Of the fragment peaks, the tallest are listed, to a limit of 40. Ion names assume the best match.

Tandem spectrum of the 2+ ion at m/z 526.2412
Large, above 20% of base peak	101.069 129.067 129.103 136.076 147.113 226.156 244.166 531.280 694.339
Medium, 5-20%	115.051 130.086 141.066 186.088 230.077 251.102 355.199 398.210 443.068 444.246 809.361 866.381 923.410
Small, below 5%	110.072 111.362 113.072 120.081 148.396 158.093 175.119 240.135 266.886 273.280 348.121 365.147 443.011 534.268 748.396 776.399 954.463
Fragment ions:
y1 +K	147.113
y2 +P	244.166
y4 +AE	444.246
y5 +S	531.280
y6 +Y	694.339
y7 +D	809.361
y8 +G	866.381
y9 +G	923.410
b2 +GA	129.067
b3 +G	186.088
y1-H2O	129.103
y1-NH3	130.086
y2-H2O	226.156
y3-H2O	355.199
a3	158.093
GG internal	115.051
GGD internal	230.077
YS internal	251.102
Imm-Y	136.076
Peptide: GAGGDYSAEPK
Confidence: secure, 99%
Modifications: none
Chemical formula: C44H66N12O18
Calculated mass: 1050.4618 Da
Matched intensity: 73%
Stretches of unproven order: G1-A2, A8-E9

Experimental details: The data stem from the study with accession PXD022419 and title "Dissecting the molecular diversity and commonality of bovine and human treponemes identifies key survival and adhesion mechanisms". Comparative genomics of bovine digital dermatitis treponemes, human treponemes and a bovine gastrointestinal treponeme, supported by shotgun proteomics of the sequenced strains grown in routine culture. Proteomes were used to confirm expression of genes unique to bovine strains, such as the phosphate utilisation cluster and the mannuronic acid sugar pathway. Protein digestion was performed with trypsin. MS used: Q Exactive.